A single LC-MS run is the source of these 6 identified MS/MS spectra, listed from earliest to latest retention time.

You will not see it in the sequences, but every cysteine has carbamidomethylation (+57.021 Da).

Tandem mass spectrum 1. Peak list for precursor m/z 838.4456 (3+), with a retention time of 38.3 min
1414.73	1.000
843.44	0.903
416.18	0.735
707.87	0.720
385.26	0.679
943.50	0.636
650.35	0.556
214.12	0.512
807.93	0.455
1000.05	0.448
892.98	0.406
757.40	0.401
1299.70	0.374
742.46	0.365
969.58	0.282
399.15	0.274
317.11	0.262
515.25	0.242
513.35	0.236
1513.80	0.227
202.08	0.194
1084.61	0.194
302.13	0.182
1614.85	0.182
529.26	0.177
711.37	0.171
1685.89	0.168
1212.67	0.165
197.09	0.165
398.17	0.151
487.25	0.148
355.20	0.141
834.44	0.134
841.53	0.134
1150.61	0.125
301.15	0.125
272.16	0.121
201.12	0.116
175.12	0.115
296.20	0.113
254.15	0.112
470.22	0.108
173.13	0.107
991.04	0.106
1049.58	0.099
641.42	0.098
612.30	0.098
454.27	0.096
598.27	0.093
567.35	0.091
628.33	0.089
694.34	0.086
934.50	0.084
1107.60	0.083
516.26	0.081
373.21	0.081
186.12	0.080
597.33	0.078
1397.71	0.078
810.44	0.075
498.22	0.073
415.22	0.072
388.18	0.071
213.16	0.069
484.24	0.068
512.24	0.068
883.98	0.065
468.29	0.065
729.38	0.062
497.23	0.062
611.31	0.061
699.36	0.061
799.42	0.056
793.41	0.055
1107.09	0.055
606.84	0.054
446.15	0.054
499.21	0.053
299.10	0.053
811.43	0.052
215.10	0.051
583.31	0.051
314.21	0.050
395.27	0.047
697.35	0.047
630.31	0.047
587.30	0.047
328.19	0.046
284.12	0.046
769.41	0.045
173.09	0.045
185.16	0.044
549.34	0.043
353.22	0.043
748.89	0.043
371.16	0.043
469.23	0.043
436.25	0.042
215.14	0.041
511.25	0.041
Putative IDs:
#1 VNSDVLTVATVN(+0.98)SQDQVTQKPLR [high]
Protein's organism: Photorhabdus laumondii; Observed mass: 2512.315 Da
Assignments: 175.12 (y1); 385.26 (y3); 513.35 (y4); 641.42 (y5); 742.46 (y6); 841.53 (y7); 969.58 (y8); 1084.61 (y9); 1212.67 (y10); 606.84 (y10++); 1299.70 (y11); 650.35 (y11++); 1414.73 (y12); 707.87 (y12++); 1513.80 (y13); 757.40 (y13++); 1614.85 (y14); 807.93 (y14++); 1685.89 (y15); 843.44 (y15++); 892.98 (y16++); 943.50 (y17++); 1000.05 (y18++); 1049.58 (y19++); 1107.09 (y20++); 1150.61 (y21++); 214.12 (b2); 301.15 (b3); 416.18 (b4); 515.25 (b5); 628.33 (b6); 729.38 (b7); 1397.71 (y12-NH3); 748.89 (y13-NH3++); 834.44 (y15-H2O++); 883.98 (y16-H2O++); 934.50 (y17-H2O++); 991.04 (y18-H2O++); 197.09 (b2-NH3); 284.12 (b3-NH3); 398.17 (b4-H2O); 399.15 (b4-NH3); 497.23 (b5-H2O); 498.22 (b5-NH3); 611.31 (b6-NH3); 711.37 (b7-H2O); 810.44 (b8-H2O); 186.12 (a2); 388.18 (a4); 487.25 (a5); 173.09 (int(AT)); 173.13 (int(TV-CO)); 185.16 (int(VL-CO)); 201.12 (int(TV)); 202.08 (int(NS)); 213.16 (int(VL)); 215.10 (int(DV)); 215.14 (int(LT)); 254.15 (int(TVA-H2O)); 272.16 (int(TVA)); 296.20 (int(VLT-H2O)); 299.10 (int(NSD-H2O)); 302.13 (int(SDV)); 314.21 (int(VLT)); 317.11 (int(NSD)); 328.19 (int(DVL)); 373.21 (int(TVAT)); 415.22 (int(SDVL)); 446.15 (int(N(+0.98)SQD)); 811.43 (b8-H2O isotope); 1107.60 (y20++ isotope)

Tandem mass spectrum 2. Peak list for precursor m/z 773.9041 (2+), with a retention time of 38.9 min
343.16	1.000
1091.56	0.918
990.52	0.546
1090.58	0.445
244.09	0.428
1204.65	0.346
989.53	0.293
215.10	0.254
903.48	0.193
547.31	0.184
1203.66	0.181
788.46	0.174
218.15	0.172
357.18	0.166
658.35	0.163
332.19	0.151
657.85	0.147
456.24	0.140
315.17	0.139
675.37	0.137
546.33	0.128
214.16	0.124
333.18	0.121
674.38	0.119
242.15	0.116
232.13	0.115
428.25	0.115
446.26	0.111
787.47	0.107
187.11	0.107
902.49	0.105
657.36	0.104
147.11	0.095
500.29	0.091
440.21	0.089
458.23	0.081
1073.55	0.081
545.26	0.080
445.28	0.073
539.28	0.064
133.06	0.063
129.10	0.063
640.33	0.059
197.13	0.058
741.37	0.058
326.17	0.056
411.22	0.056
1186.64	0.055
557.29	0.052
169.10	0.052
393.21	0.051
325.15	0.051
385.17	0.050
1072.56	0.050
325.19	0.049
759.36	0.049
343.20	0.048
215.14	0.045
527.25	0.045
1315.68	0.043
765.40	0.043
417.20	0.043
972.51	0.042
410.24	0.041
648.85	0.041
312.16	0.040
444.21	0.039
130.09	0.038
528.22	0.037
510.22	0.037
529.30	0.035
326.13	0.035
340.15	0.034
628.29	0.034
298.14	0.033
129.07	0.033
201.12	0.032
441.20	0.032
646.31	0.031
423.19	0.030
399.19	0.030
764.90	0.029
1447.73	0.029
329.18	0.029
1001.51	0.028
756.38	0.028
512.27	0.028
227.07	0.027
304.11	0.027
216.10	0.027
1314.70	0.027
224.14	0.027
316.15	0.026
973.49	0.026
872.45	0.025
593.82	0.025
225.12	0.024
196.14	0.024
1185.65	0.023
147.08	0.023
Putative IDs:
#1 VDQLTSDIQTLN(+0.98)AK [fairly high]
Protein's organism: Photorhabdus laumondii; Observed mass: 1545.794 Da
Assignments: 147.11 (y1); 218.15 (y2); 333.18 (y3); 446.26 (y4); 547.31 (y5); 675.37 (y6); 788.46 (y7); 903.48 (y8); 990.52 (y9); 1091.56 (y10); 1204.65 (y11); 1447.73 (y13); 215.10 (b2); 343.16 (b3); 456.24 (b4); 557.29 (b5); 759.36 (b7); 872.45 (b8); 129.10 (y1-H2O); 130.09 (y1-NH3); 201.12 (y2-NH3); 316.15 (y3-NH3); 428.25 (y4-H2O); 529.30 (y5-H2O); 657.36 (y6-H2O); 658.35 (y6-NH3); 972.51 (y9-H2O); 973.49 (y9-NH3); 1073.55 (y10-H2O); 1186.64 (y11-H2O); 593.82 (y11-H2O++); 1314.70 (y12-H2O); 1315.68 (y12-NH3); 657.85 (y12-H2O++); 325.15 (b3-H2O); 326.13 (b3-NH3); 539.28 (b5-H2O); 187.11 (a2); 315.17 (a3); 764.90 (p-H2O++); 765.40 (p-NH3++); 197.13 (int(LT-H2O)); 214.16 (int(QL-CO)); 215.14 (int(LT)); 216.10 (int(DQ-CO)); 242.15 (int(QL)); 244.09 (int(DQ)); 304.11 (int(TSD)); 325.19 (int(QLT-H2O)); 343.20 (int(QLT)); 357.18 (int(DQL)); 417.20 (int(LTSD)); 444.21 (int(SDIQ)); 458.23 (int(DQLT))

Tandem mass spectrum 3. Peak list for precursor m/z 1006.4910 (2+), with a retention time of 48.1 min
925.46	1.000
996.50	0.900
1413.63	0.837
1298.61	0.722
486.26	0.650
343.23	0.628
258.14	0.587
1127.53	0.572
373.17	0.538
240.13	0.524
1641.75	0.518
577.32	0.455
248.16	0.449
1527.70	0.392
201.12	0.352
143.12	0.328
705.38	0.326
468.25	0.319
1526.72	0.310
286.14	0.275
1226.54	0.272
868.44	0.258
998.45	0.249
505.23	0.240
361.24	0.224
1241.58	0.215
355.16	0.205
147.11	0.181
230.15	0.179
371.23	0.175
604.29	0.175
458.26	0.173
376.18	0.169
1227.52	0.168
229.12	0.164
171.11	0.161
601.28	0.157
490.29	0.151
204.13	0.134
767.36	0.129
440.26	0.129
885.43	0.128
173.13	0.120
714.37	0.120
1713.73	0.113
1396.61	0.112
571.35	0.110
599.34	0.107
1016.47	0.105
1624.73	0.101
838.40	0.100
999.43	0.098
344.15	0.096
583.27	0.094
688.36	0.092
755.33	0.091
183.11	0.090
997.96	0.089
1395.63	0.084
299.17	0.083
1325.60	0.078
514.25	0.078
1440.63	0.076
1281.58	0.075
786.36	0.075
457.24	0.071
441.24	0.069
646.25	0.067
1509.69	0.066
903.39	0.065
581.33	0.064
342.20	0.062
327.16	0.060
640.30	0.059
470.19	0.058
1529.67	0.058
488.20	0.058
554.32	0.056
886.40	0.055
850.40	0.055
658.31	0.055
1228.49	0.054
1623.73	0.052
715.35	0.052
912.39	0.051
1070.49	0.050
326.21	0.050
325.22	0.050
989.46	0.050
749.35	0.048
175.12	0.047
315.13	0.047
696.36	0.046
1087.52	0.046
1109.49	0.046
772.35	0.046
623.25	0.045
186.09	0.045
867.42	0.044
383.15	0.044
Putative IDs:
#1 ISGIDLN(+0.98)GNMAGYQSEITK [high]
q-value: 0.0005; Protein's organism: Photorhabdus laumondii; Observed mass: 2010.967 Da
Assignments: 147.11 (y1); 248.16 (y2); 361.24 (y3); 490.29 (y4); 577.32 (y5); 705.38 (y6); 868.44 (y7); 925.46 (y8); 996.50 (y9); 1241.58 (y11); 1298.61 (y12); 1413.63 (y13); 1526.72 (y14); 1641.75 (y15); 201.12 (b2); 258.14 (b3); 371.23 (b4); 486.26 (b5); 599.34 (b6); 714.37 (b7); 885.43 (b9); 1016.47 (b10); 1087.52 (b11); 343.23 (y3-H2O); 688.36 (y6-NH3); 1281.58 (y12-NH3); 1395.63 (y13-H2O); 1396.61 (y13-NH3); 1509.69 (y14-NH3); 1623.73 (y15-H2O); 1624.73 (y15-NH3); 183.11 (b2-H2O); 240.13 (b3-H2O); 468.25 (b5-H2O); 581.33 (b6-H2O); 696.36 (b7-H2O); 867.42 (b9-H2O); 1070.49 (b11-NH3); 173.13 (a2); 230.15 (a3); 458.26 (a5); 571.35 (a6); 143.12 (int(GI-CO)); 171.11 (int(GI)); 229.12 (int(ID)); 286.14 (int(GID)); 342.20 (int(IDL)); 344.15 (int(DLN(+0.98))); 373.17 (int(SGID)); 457.24 (int(IDLN(+0.98))); 1527.70 (y14 isotope)

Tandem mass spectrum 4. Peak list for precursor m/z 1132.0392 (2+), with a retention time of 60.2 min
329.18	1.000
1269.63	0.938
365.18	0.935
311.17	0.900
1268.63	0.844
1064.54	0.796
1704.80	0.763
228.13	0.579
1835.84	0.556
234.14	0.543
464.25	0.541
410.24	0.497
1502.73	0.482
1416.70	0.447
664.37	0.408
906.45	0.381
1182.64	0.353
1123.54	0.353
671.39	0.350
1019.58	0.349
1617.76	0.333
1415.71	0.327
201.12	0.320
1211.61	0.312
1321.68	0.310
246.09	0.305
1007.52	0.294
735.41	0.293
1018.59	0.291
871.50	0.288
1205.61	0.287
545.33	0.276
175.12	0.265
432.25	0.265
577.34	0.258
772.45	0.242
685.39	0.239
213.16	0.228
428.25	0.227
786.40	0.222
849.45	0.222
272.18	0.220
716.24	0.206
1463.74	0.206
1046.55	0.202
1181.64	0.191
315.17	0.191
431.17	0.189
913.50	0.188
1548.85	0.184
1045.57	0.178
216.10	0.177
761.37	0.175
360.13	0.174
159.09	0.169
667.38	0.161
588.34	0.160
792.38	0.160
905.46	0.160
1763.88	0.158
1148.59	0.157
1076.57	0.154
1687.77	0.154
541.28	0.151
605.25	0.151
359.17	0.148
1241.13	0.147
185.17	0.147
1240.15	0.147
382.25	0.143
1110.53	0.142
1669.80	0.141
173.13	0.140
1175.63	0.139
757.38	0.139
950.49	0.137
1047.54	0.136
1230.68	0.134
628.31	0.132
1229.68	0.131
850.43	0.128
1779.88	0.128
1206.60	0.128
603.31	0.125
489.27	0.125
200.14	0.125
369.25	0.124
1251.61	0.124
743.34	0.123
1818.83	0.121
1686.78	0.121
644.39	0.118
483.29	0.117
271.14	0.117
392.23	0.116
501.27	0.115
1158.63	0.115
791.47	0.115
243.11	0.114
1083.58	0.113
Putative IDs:
#1 LNTVMSN(+0.98)SFGFGGTNASLVMSK [high]
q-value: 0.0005; Protein's organism: Photorhabdus laumondii; Observed mass: 2262.064 Da
Assignments: 234.14 (y2); 365.18 (y3); 464.25 (y4); 577.34 (y5); 664.37 (y6); 735.41 (y7); 849.45 (y8); 1007.52 (y10); 1064.54 (y11); 1211.61 (y12); 1268.63 (y13); 1415.71 (y14); 1502.73 (y15); 1617.76 (y16); 1704.80 (y17); 1835.84 (y18); 228.13 (b2); 329.18 (b3); 428.25 (b4); 1251.61 (y13-NH3); 1687.77 (y17-NH3); 311.17 (b3-H2O); 410.24 (b4-H2O); 541.28 (b5-H2O); 628.31 (b6-H2O); 743.34 (b7-H2O); 200.14 (a2); 173.13 (int(TV-CO)); 185.17 (int(LV-CO)); 201.12 (int(TV)); 213.16 (int(LV)); 216.10 (int(NT)); 315.17 (int(NTV)); 1269.63 (y13 isotope); 1416.70 (y14 isotope)

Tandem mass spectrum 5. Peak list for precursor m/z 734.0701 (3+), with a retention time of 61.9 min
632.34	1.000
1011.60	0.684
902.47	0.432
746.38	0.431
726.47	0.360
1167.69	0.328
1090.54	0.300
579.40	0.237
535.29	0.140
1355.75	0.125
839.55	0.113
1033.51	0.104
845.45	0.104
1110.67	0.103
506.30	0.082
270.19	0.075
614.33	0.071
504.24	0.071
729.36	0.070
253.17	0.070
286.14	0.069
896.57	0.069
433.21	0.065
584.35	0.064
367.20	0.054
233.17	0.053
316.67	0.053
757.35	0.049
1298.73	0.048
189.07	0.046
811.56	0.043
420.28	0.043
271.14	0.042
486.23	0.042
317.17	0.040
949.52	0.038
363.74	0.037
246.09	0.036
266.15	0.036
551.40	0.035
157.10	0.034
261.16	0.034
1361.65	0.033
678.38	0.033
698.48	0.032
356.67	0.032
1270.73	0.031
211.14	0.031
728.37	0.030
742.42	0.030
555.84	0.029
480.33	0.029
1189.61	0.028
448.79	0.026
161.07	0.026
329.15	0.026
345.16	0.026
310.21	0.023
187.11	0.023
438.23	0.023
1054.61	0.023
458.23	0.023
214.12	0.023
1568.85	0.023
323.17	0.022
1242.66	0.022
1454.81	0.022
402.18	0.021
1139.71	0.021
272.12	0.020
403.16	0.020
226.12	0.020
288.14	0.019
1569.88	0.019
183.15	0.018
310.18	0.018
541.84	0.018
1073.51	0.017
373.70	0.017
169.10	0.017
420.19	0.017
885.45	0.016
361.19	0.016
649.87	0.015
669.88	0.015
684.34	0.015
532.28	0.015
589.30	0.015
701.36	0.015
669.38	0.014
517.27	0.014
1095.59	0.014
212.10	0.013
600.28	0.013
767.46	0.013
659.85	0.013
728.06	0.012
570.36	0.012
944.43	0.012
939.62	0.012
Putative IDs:
#1 IRPLVFIGDVGMGVNPPAGYK [high]
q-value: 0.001; Protein's organism: Photorhabdus laumondii; Observed mass: 2199.188 Da; Specificity: one end was not made by the enzyme
Assignments: 310.18 (y2); 367.20 (y3); 438.23 (y4); 535.29 (y5); 632.34 (y6); 316.67 (y6++); 746.38 (y7); 373.70 (y7++); 845.45 (y8); 902.47 (y9); 1033.51 (y10); 1090.54 (y11); 1189.61 (y12); 1361.65 (y14); 270.19 (b2); 480.33 (b4); 579.40 (b5); 726.47 (b6); 363.74 (b6++); 839.55 (b7); 420.28 (b7++); 896.57 (b8); 448.79 (b8++); 1011.60 (b9); 506.30 (b9++); 1110.67 (b10); 555.84 (b10++); 1167.69 (b11); 584.35 (b11++); 1298.73 (b12); 649.87 (b12++); 1355.75 (b13); 678.38 (b13++); 1568.85 (b15); 729.36 (y7-NH3); 885.45 (y9-NH3); 1073.51 (y11-NH3); 253.17 (b2-NH3); 669.38 (b13-H2O++); 551.40 (a5); 698.48 (a6); 811.56 (a7); 1270.73 (a12); 728.06 (p-H2O+++); 157.10 (int(VG)); 161.07 (int(GM-CO)); 169.10 (int(PA)); 183.15 (int(PL-CO)); 189.07 (int(GM)); 211.14 (int(PL)); 212.10 (int(NP)); 214.12 (int(VN)); 226.12 (int(PAG)); 233.17 (int(FI-CO)); 246.09 (int(GMG)); 261.16 (int(FI)); 266.15 (int(PPA)); 271.14 (int(GVN)); 272.12 (int(GDV)); 286.14 (int(IGD)); 288.14 (int(VGM)); 310.21 (int(PLV)); 323.17 (int(PPAG)); 329.15 (int(GDVG)); 345.16 (int(VGMG)); 402.18 (int(MGVN)); 403.16 (int(DVGM)); 433.21 (int(FIGD)); 486.23 (int(PPAGY)); 570.36 (int(PLVFI)); 669.88 (b13-H2O++ isotope); 1569.88 (b15 isotope)

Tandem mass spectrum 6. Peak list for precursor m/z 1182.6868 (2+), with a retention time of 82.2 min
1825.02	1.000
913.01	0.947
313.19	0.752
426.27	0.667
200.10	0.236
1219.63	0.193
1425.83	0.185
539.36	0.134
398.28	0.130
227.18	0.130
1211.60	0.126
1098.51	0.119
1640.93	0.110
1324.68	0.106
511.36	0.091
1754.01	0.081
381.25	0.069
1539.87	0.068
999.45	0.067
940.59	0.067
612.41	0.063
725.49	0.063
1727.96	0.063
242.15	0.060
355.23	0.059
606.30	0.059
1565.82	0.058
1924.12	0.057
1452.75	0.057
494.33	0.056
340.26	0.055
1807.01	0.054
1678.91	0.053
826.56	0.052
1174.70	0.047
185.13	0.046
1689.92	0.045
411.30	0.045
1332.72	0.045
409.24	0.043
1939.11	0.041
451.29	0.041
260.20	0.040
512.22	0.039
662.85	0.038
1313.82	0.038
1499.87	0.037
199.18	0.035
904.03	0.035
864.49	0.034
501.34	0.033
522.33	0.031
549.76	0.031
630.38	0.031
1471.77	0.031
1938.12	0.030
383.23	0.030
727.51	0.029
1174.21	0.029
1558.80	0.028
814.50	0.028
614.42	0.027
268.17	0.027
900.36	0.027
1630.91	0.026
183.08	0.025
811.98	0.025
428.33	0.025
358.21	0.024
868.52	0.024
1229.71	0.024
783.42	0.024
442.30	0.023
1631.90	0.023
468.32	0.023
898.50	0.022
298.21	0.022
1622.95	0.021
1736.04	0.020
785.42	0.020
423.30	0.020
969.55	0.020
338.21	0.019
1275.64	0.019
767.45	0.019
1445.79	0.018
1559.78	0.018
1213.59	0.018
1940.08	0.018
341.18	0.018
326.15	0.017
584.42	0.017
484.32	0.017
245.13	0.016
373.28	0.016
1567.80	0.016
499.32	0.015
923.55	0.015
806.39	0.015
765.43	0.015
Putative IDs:
#1 AQLLIPPMGEGTTEVVIIQLLK picked at isotope +1 [high]
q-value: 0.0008; Protein's organism: Photorhabdus laumondii; Observed mass: 2363.359 Da (M+1 peak)
Assignments: 260.20 (y2); 373.28 (y3); 501.34 (y4); 614.42 (y5); 727.51 (y6); 1499.87 (y14); 1630.91 (y15); 1727.96 (y16); 1825.02 (y17); 913.01 (y17++); 969.55 (y18++); 200.10 (b2); 313.19 (b3); 426.27 (b4); 539.36 (b5); 484.32 (y4-NH3); 1425.83 (y13-NH3); 1807.01 (y17-H2O); 183.08 (b2-NH3); 409.24 (b4-NH3); 522.33 (b5-NH3); 398.28 (a4); 511.36 (a5); 199.18 (int(LL-CO)); 227.18 (int(LL)); 242.15 (int(QL)); 326.15 (int(PPM)); 340.26 (int(LLI)); 355.23 (int(QLL)); 468.32 (int(QLLI)); 512.22 (int(PPMGE)); 1631.90 (y15 isotope)

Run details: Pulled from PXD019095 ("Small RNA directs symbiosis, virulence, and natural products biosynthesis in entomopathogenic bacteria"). Taxonomy: Photorhabdus laumondii. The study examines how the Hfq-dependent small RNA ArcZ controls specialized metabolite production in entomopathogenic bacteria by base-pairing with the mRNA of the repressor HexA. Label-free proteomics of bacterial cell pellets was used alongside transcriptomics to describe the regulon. The proteins underwent trypsin digestion. The data come from Q Exactive.